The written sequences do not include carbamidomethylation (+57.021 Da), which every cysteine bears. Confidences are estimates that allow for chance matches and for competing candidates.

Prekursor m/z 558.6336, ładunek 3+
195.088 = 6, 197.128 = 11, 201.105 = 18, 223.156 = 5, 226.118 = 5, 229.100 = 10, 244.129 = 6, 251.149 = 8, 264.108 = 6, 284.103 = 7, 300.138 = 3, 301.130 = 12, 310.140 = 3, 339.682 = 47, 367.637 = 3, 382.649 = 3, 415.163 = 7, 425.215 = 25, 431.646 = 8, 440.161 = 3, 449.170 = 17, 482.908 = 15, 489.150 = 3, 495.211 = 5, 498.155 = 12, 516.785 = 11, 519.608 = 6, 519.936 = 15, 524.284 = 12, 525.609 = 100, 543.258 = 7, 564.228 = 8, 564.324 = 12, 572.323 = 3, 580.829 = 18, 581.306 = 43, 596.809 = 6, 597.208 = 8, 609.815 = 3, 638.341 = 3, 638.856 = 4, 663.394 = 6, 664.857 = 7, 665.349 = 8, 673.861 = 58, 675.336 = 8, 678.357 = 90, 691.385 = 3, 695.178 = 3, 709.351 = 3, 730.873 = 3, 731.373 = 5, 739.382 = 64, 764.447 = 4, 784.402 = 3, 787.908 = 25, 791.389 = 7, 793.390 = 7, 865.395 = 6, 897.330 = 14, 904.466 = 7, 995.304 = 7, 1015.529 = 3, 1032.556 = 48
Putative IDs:
1. VPMADKPGNTVNFRK - very strong, 99%
Mods: none
Theoretical neutral mass: 1672.8719 Da
Precursor mass error: +4.2 ppm
Intensity explained: 45%
Bond coverage: 10 of 14
Ion assignments: 197.128: b2, 300.138: int(PMA), 415.163: int(PMAD), 516.785: y9++, 525.609: y14+++, 543.258: int(PMADK), 564.324: y4, 572.323: y10-NH3++, 580.829: y10++, 638.341: y11++, 663.394: y5, 664.857: y12-H2O++, 665.349: y12-NH3++, 673.861: y12++, 730.873: y13-NH3++, 731.373: y13-NH3++ isotope, 739.382: b7, 764.447: y6, 787.908: y14++, 1015.529: y9-NH3, 1032.556: y9

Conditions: Sample: Homo sapiens. The sample: run type: fraction series; material: cell lysate tryptic digest; method: 2D SCX-RP UHPLC-MS/MS, long gradients; fraction: SCX 500 mM salt step. The sample was digested using trypsin. Fragmentation: HCD.